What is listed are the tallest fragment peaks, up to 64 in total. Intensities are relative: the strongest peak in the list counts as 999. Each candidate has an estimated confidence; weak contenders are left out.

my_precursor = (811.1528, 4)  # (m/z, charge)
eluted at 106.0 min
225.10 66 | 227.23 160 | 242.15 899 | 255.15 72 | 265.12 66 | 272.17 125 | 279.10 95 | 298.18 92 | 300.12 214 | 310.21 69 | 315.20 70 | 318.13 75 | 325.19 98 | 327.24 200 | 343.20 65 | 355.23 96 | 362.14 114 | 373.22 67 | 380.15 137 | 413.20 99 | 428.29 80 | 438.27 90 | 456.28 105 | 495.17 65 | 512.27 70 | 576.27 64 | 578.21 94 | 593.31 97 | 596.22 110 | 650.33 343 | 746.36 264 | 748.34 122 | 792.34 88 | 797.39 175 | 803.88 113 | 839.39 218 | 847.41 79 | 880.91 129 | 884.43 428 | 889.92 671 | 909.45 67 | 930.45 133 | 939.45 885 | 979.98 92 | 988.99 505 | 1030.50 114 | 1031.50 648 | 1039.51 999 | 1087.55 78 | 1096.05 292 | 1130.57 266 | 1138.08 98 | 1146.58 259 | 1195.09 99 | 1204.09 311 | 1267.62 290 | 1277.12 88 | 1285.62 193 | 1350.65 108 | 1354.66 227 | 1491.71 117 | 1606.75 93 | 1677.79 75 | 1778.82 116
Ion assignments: internal HS 225.10, b3 242.15, y2-NH3 255.15, internal YT 265.12, y2 272.17, internal YD 279.10, internal TSE-H2O 300.12, internal TSE 318.13, a4 327.24, b4 355.23, internal SEY-H2O 362.14, y3 373.22, internal SEY 380.15, a5 428.29, b5-H2O 438.27, b5 456.28, internal SEYD 495.17, y5 593.31, y6 650.33, y13^2 746.36, y7 797.39, y14^2 803.88, y15^2 839.39, y16-H2O^2 880.91, y8 884.43, y16^2 889.92, y17-H2O^2 930.45, y17^2 939.45, y18-H2O^2 979.98, y18^2 988.99, y19-H2O^2 1030.50, y9 1031.50, y19^2 1039.51, y20-NH3^2 1087.55, y20^2 1096.05, y10 1130.57, y21^2 1146.58, y22-H2O^2 1195.09, y22^2 1204.09, y11 1267.62, y23-NH3^2 1277.12, y23^2 1285.62, y12 1354.66, y13 1491.71, y14 1606.75, y15 1677.79, y16 1778.82
Peptide: AGLLTSEYDTLTVVTADHSHVFSFGGYTPR (confidence 99%)
Elemental formula: C146H217N37O47
Calculated monoisotopic mass: 3240.5728 Da
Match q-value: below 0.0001
Protein: Alkaline phosphatase (alpl, F1Q5B5)
Species: Danio rerio

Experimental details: The analysed material came from Danio rerio. Digestion: trypsin. The fragments were produced by HCD.